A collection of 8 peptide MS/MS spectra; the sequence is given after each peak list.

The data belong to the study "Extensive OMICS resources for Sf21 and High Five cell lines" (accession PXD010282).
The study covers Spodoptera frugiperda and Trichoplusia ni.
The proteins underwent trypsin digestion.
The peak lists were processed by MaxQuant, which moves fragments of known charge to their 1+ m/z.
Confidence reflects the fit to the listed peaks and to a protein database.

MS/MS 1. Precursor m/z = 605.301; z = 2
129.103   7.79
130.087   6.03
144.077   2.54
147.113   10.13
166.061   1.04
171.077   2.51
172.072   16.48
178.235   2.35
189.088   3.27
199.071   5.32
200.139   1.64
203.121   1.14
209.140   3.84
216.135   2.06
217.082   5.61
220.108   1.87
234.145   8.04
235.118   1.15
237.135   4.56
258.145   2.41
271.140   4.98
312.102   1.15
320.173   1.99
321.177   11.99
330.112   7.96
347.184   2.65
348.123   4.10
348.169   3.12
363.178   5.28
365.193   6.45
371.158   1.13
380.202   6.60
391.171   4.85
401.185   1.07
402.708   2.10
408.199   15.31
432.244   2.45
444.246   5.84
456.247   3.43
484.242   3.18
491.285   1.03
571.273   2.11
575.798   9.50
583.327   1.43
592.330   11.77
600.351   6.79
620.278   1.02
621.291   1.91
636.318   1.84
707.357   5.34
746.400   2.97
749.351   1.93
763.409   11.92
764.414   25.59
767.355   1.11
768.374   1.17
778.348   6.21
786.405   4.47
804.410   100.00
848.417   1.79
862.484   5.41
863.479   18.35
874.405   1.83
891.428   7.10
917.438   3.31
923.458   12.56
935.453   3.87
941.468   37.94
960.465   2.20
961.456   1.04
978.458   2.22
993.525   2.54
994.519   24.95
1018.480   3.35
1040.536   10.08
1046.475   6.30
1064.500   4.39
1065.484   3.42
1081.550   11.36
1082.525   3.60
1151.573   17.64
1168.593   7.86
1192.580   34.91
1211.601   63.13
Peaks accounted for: y1+ +K = 147.11, y4+ +PAE = 444.25, y5+ +R = 600.35, y6+ +Y = 763.41, y7+ +V = 862.48, y8+ +M = 993.53, b2+ +ES = 217.08, b3+ +M = 348.12, y1-H2O+ = 129.10, y1-NH3+ = 130.09, y2-H2O+ = 258.15, y5-NH3+ = 583.33, b2-H2O+ = 199.07, b3-H2O+ = 330.11, b9-NH3+ = 1046.48, a2+ = 189.09
Suggested sequence: ESMVYRPAEK
ID confidence: 90%
Molecular formula: C52H84N14O17S
Calculated mass: 1208.5860 Da
Intensity explained: 14%
Backbone bonds with an ion: 6 of 9
Measured neutral mass: 1208.587 Da

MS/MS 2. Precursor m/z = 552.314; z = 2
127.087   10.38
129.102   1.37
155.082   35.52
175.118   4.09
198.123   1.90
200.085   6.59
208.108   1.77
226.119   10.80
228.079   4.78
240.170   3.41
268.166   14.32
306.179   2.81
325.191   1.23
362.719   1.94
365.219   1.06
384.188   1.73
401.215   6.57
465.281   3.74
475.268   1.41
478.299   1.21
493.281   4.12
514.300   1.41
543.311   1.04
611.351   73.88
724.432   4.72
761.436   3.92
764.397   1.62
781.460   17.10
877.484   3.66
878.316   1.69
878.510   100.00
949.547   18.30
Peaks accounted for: y1+ +R = 175.12, y3+ +PE = 401.22, y4+ +L = 514.30, y5+ +P = 611.35, y5++ = 306.18, y6+ +L = 724.43, y6++ = 362.72, y7+ +G = 781.46, y8+ +P = 878.51, y9+ +A = 949.55, b2+ +GP = 155.08, b3+ +A = 226.12, b6+ +PGL = 493.28, y3-NH3+ = 384.19, b3-H2O+ = 208.11, a2+ = 127.09, a3+ = 198.12, a6+ = 465.28, precursor-H2O++ = 543.31, PGL internal = 268.17, PGLP internal = 365.22
Suggested sequence: GPAPGLPLPER
ID confidence: 99%
Molecular formula: C50H82N14O14
Calculated mass: 1102.6135 Da
Intensity explained: 91%
Backbone bonds with an ion: 8 of 10
Measured neutral mass: 1102.613 Da

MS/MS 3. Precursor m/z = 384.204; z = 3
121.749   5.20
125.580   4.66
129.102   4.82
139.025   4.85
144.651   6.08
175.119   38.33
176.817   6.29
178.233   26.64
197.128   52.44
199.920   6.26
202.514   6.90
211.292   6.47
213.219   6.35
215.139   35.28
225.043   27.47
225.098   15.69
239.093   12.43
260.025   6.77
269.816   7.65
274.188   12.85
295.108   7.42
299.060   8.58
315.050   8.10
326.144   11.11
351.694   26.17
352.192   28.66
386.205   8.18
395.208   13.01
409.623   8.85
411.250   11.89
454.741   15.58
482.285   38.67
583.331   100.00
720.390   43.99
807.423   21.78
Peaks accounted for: y1+ +R = 175.12, y2+ +V = 274.19, y3+ +H = 411.25, y4+ +A = 482.29, y5+ +T = 583.33, y6+ +H = 720.39, y7+ +S = 807.42, y8++ +T = 454.74, y6-H2O++ = 351.69, y7-H2O++ = 395.21, a2+ = 215.14, SH internal = 225.10, TSH internal = 326.14
Suggested sequence: ELTSHTAHVR
ID confidence: 99%
Molecular formula: C48H79N17O16
Calculated mass: 1149.5891 Da
Intensity explained: 60%
Backbone bonds with an ion: 8 of 9
Measured neutral mass: 1149.590 Da

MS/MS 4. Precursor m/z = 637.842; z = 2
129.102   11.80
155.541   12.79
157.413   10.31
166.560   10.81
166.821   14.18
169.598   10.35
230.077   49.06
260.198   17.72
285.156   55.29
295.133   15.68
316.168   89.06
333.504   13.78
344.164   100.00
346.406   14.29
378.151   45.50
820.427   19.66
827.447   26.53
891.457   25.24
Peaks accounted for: y2+ +LK = 260.20, y7+ = 820.43, y8+ +A = 891.46, b3+ +VGQ = 285.16, a2+ = 129.10
Suggested sequence: VGQVATTNM[Oxidation]PLK
ID confidence: 90%
Molecular formula: C54H95N15O18S
Calculated mass: 1273.6700 Da
Intensity explained: 24%
Backbone bonds with an ion: 4 of 11
Measured neutral mass: 1273.669 Da

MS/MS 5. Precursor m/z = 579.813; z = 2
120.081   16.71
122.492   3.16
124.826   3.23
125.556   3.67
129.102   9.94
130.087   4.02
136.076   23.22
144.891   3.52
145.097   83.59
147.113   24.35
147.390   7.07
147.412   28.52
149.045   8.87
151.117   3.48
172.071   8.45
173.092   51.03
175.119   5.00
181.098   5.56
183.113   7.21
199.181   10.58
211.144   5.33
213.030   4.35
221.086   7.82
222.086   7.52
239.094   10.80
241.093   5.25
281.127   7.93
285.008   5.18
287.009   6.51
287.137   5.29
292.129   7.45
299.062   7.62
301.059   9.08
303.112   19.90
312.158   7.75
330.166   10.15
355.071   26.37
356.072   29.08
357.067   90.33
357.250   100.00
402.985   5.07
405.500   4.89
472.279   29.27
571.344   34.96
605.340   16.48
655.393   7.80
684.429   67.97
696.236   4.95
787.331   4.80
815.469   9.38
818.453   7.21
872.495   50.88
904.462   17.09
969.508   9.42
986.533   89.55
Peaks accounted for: y1+ +K = 147.11, y3+ +PL = 357.25, y4+ +D = 472.28, y5+ +V = 571.34, y6+ +L = 684.43, y7+ +M = 815.47, y8+ +G = 872.50, y9+ +N = 986.53, b2+ +TA = 173.09, b3+ +N = 287.14, y1-H2O+ = 129.10, y1-NH3+ = 130.09, y9-NH3+ = 969.51, a2+ = 145.10, NG internal = 172.07, PL internal = 211.14, NGM internal = 303.11, VDP internal = 312.16
Suggested sequence: TANGMLVDPLK
ID confidence: 99%
Molecular formula: C50H87N13O16S
Calculated mass: 1157.6114 Da
Intensity explained: 58%
Backbone bonds with an ion: 8 of 10
Measured neutral mass: 1157.611 Da

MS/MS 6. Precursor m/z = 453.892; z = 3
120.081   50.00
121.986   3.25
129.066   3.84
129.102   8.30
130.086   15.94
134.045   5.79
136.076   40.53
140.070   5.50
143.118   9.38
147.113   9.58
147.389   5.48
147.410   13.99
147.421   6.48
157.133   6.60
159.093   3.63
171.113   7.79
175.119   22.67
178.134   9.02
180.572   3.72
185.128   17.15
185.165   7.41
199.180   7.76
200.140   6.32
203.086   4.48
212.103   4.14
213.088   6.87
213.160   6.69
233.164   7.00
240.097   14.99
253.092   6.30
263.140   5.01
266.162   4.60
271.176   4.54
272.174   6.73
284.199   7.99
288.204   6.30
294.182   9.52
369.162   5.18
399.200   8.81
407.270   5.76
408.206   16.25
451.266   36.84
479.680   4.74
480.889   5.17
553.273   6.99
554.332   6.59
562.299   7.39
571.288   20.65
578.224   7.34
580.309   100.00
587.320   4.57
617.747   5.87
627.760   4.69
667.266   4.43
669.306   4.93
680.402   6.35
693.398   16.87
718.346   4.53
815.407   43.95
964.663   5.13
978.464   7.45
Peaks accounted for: y1+ +R = 175.12, y2+ +L = 288.20, y3+ +Y = 451.27, y4+ +E = 580.31, y5+ +I = 693.40, b2+ +MA = 203.09, y2-NH3+ = 271.18, y4-H2O+ = 562.30, b5-H2O+ = 578.22, Imm-Y = 136.08
Suggested sequence: MAYTEAIEYLR
ID confidence: 99%
Molecular formula: C61H94N14O19S
Calculated mass: 1358.6540 Da
Intensity explained: 35%
Backbone bonds with an ion: 6 of 10
Measured neutral mass: 1358.654 Da

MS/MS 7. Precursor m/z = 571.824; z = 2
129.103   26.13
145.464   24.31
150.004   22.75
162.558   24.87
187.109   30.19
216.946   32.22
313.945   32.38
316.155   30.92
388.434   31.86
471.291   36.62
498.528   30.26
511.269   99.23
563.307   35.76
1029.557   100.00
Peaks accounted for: y4+ = 471.29, y9+ = 1029.56, b3+ +LSD = 316.16, y1-H2O+ = 129.10, precursor-NH3++ = 563.31
Suggested sequence: LSDLDKPVQK
ID confidence: 90%
Molecular formula: C50H87N13O17
Calculated mass: 1141.6343 Da
Intensity explained: 41%
Backbone bonds with an ion: 3 of 9
Measured neutral mass: 1141.633 Da

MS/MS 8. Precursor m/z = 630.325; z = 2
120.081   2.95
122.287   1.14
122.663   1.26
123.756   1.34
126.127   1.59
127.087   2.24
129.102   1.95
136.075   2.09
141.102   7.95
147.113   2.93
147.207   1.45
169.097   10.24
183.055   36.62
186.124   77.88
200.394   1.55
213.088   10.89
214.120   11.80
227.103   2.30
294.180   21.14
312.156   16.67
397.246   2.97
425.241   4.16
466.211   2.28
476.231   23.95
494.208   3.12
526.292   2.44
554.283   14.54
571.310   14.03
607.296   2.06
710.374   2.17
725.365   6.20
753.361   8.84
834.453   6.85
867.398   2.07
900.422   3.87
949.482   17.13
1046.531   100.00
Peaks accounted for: y1+ +K = 147.11, y7+ = 834.45, y8+ +D = 949.48, y9+ +P = 1046.53, b2+ +VN = 214.12, y1-H2O+ = 129.10, a2+ = 186.12, PD internal = 213.09
Suggested sequence: VNPDLAM[Oxidation]ERAK
ID confidence: 90%
Molecular formula: C52H90N16O18S
Calculated mass: 1258.6340 Da
Intensity explained: 53%
Backbone bonds with an ion: 4 of 10
Measured neutral mass: 1258.635 Da